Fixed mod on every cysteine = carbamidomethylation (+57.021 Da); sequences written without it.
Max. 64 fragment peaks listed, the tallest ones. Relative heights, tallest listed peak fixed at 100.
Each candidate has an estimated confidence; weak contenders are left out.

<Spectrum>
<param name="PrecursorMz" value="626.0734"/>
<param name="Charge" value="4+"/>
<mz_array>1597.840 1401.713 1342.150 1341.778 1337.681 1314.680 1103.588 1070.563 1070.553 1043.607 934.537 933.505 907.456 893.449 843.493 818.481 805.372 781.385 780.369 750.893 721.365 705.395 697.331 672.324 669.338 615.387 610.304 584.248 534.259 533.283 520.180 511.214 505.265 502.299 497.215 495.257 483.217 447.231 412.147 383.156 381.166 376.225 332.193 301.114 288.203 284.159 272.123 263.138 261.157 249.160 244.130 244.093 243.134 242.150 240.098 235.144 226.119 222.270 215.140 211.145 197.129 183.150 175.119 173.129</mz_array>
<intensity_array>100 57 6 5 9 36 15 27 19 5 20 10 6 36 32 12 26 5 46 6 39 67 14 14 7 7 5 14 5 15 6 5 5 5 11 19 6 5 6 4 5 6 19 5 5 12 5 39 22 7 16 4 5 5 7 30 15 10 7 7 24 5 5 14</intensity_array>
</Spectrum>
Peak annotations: y2+ = 261.157, y3+ = 332.193, y4+ = 495.257, y6+ = 705.395, y7+ = 818.481, y8+ = 933.505, y9+ = 1070.563, y11+ = 1314.680, y12+ = 1401.713, y13++ = 750.893, y14+ = 1597.840, y14+++ = 533.283, b2+ = 263.138, b3+ = 376.225, b4+ = 505.265, b7+ = 805.372, y2-NH3+ = 244.130, a2+ = 235.144, int. IP-CO = 183.150, int. VP = 197.129, int. IP = 211.145, int. IE-CO = 215.140, int. IE = 243.134, int. QD = 244.093, int. DGV = 272.123, int. PVS = 284.159, int. QDG = 301.114, int. PFHD = 497.215, int. YIEQ = 534.259
Possible identities:
1. VYIEQDGVPVSPFHDIPLYANK (confidence 99%)
Mods: none | Formula: C117H173N27O34 | Mass error: +0.3 ppm | Explained intensity: 59% | Cleavages seen: 15 of 21 | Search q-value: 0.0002 | Species: Verticillium dahliae | Neutral mass: 2500.264 Da

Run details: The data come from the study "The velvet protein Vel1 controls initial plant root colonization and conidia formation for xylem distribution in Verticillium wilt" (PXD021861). Sample: Verticillium dahliae JR2. The sample: strain: JR2; material: mycelium; medium: potato dextrose medium; time: 72 h growth; extract: GFP-Trap affinity pull-down. The sample was digested using trypsin. Instrument used: Q Exactive HF. These are deconvoluted peaks, so an ion of higher charge, the precursor included, can appear at its 1+ m/z.